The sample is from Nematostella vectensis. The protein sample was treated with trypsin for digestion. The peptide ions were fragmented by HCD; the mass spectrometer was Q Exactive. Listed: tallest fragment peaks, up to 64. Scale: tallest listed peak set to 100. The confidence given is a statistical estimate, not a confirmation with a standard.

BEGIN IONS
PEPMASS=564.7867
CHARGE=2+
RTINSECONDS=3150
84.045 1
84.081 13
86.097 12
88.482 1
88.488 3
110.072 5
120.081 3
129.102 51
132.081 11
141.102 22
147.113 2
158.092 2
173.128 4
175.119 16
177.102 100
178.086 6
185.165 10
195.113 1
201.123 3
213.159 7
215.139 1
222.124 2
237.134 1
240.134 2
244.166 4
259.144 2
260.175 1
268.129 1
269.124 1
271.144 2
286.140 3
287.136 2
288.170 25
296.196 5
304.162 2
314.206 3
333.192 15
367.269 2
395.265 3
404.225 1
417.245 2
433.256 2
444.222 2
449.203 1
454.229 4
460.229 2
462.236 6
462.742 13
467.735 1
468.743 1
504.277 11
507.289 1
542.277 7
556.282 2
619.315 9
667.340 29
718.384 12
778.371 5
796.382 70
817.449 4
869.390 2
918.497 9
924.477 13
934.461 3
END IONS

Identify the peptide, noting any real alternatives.
[Carbamidomethyl]-FKEYSIER
How sure: 0.85
Alternatives: another sequence or form (0.15)

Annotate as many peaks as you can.
* 177.102 = a1
* 796.382 = y6
* 667.340 = y5
* 175.119 = y1
* 333.192 = b2
* 924.477 = y7
* 84.081 = imm(K-NH3)
* 462.742 = y7++
* 86.097 = imm(L/I)
* 504.277 = y4
* 462.236 = b3
* 778.371 = y6-H2O
* 173.128 = internal SI-CO
* 454.229 = y7-NH3++
* 120.081 = imm(F)
* 201.123 = internal SI
* 287.136 = y2-NH3
* 304.162 = y2
* 158.092 = y1-NH3
* 417.245 = y3
* 444.222 = b3-H2O
* 84.045 = imm(E-H2O)

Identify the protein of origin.
Vitellogenin (NEMVEDRAFT_v1g205229, A7S177), residues 1042 to 1049.

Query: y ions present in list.
y1, y2, y3, y4, y5, y6 and y7.